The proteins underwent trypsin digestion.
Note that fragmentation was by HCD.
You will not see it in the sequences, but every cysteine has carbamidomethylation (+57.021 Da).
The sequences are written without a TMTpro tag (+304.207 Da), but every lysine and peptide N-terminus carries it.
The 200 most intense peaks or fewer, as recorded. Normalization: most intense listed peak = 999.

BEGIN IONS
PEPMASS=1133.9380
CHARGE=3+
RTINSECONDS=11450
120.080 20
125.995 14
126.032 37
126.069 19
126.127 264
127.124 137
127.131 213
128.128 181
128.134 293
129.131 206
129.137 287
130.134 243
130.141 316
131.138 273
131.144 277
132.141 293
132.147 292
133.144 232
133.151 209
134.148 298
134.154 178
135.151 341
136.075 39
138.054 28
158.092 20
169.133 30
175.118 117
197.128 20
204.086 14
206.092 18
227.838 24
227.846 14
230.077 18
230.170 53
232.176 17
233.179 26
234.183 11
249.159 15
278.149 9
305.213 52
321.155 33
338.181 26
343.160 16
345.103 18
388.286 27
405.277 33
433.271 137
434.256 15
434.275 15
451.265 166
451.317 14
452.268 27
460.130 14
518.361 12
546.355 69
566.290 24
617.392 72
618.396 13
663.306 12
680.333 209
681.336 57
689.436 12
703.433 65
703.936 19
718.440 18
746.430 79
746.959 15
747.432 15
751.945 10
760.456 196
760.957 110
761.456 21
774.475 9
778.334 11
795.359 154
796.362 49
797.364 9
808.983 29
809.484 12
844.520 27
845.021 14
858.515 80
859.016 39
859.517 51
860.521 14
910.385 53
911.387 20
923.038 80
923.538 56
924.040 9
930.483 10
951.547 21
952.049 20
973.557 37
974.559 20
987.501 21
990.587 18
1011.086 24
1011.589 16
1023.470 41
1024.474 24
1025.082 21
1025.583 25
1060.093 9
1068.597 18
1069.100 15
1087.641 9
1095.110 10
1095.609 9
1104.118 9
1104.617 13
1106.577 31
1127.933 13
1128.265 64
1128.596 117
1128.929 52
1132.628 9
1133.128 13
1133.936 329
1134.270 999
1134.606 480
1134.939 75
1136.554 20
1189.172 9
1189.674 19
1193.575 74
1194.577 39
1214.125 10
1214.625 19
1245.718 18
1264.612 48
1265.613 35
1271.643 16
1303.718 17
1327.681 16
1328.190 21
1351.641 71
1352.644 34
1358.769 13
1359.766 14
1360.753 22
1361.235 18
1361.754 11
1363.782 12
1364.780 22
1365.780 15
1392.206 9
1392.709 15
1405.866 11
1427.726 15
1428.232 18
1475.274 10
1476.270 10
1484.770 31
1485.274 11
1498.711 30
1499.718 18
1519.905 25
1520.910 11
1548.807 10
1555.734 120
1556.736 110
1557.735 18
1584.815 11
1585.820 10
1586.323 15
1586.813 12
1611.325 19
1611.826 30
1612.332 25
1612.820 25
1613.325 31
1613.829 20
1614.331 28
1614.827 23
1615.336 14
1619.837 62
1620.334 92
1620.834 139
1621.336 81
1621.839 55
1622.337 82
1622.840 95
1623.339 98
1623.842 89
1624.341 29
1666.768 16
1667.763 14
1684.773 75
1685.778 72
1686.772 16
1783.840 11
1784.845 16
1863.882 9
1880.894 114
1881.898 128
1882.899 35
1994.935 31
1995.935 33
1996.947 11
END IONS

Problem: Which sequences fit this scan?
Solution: QLAELNKNPVEGFSAGLIDDNDLYR - confident, 99%

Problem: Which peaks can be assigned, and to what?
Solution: 120.08 is imm. F, 126.13 is reporter ion, 127.12 is reporter ion, 127.13 is reporter ion, 128.13 is reporter ion, 128.13 is reporter ion, 129.13 is reporter ion, 129.14 is reporter ion, 130.13 is reporter ion, 130.14 is reporter ion, 131.14 is reporter ion, 131.14 is reporter ion, 132.14 is reporter ion, 132.15 is reporter ion, 133.14 is reporter ion, 133.15 is reporter ion, 134.15 is reporter ion, 134.15 is reporter ion, 135.15 is reporter ion, 136.08 is imm. Y, 158.09 is y1-NH3+, 169.13 is int PV-CO, 175.12 is y1+, 197.13 is int PV, 230.08 is int DN, 305.21 is cleaved tag, 321.16 is y2-NH3+, 338.18 is y2+, 343.16 is int NDL, 345.10 is int DDN, 405.28 is a1+, 433.27 is b1+, 434.28 is b1+ iso1, 451.27 is y3+, 452.27 is y3+ iso1, 460.13 is int DDND, 518.36 is a2+, 546.36 is b2+, 566.29 is y4+, 617.39 is b3+, 618.40 is b3+ iso1, 663.31 is y5-NH3+, 680.33 is y5+, 681.34 is y5+ iso1, 703.43 is b7++, 703.94 is b7++ iso1, 718.44 is a4+, 746.43 is b4+, 747.43 is b4+ iso1, 751.95 is b8-NH3++, 760.46 is b8++, 760.96 is b8++ iso1, 761.46 is b8++ iso2, 774.48 is int LNKN, 778.33 is y6-NH3+, 795.36 is y6+, 796.36 is y6+ iso1, 797.36 is y6+ iso2, 808.98 is b9++, 809.48 is b9++ iso1, 858.52 is b10++, 859.02 is b10++ iso1, 859.52 is b10++ iso2, 910.39 is y7+, 911.39 is y7+ iso1, 923.04 is b11++, 923.54 is b11++ iso1, 924.04 is b11++ iso2, 951.55 is b12++, 952.05 is b12++ iso1, 973.56 is b6+, 974.56 is b6+ iso1, 1023.47 is y8+, 1024.47 is y8+ iso1, 1025.08 is b13++, 1025.58 is b13++ iso1, 1060.09 is b14-NH3++, 1068.60 is b14++, 1069.10 is b14++ iso1, 1095.11 is b15-H2O++, 1095.61 is b15-H2O++ iso1, 1104.12 is b15++, 1104.62 is b15++ iso1, 1127.93 is prec-H2O+++, 1128.27 is prec-NH3+++, 1128.60 is prec-NH3+++ iso1, 1128.93 is prec-NH3+++ iso2, 1133.94 is prec+++, 1134.27 is prec+++ iso1, 1134.61 is prec+++ iso2, 1134.94 is prec+++ iso3, 1136.55 is y9+, 1189.17 is b17++, 1189.67 is b17++ iso1, 1193.58 is y10+, 1194.58 is y10+ iso1, 1214.13 is y19++, 1214.63 is y19++ iso1, 1245.72 is b18++, 1264.61 is y11+, 1265.61 is y11+ iso1, 1327.68 is y21++, 1328.19 is y21++ iso1, 1351.64 is y12+, 1352.64 is y12+ iso1, 1392.21 is y22++, 1392.71 is y22++ iso1, 1405.87 is b7+, 1427.73 is y23++, 1428.23 is y23++ iso1, 1475.27 is b22++, 1498.71 is y13+, 1499.72 is y13+ iso1, 1519.91 is b8+, 1520.91 is b8+ iso1, 1555.73 is y14+, 1556.74 is y14+ iso1, 1557.74 is y14+ iso2, 1666.77 is y15-H2O+, 1667.76 is y15-H2O+ iso1, 1684.77 is y15+, 1685.78 is y15+ iso1, 1686.77 is y15+ iso2, 1783.84 is y16+, 1784.85 is y16+ iso1, 1863.88 is y17-NH3+, 1880.89 is y17+, 1881.90 is y17+ iso1, 1882.90 is y17+ iso2, 1994.94 is y18+, 1995.94 is y18+ iso1, 1996.95 is y18+ iso2